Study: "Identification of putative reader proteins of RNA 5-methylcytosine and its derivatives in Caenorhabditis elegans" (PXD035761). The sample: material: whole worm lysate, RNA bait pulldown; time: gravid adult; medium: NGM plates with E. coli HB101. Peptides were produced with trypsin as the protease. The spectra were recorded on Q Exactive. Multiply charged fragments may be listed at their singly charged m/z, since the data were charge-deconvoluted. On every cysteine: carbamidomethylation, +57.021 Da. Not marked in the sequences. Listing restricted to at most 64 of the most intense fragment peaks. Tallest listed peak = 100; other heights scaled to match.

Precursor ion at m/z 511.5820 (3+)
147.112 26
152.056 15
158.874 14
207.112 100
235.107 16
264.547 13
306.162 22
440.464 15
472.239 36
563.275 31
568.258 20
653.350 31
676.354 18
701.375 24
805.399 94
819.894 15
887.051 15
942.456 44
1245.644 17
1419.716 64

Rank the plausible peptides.
- YAENLHELWAMR: 99%

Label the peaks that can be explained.
207.112 a2 | 235.107 b2 | 306.162 y2 | 563.275 y4 | 676.354 y5 | 805.399 y6 | 942.456 y7

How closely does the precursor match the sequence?
The error is 0.0 ppm relative to the theoretical m/z of 511.5820.

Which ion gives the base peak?
That's a2 at m/z 207.112, in other words the first 2 residues (YA), charge 1+, minus CO.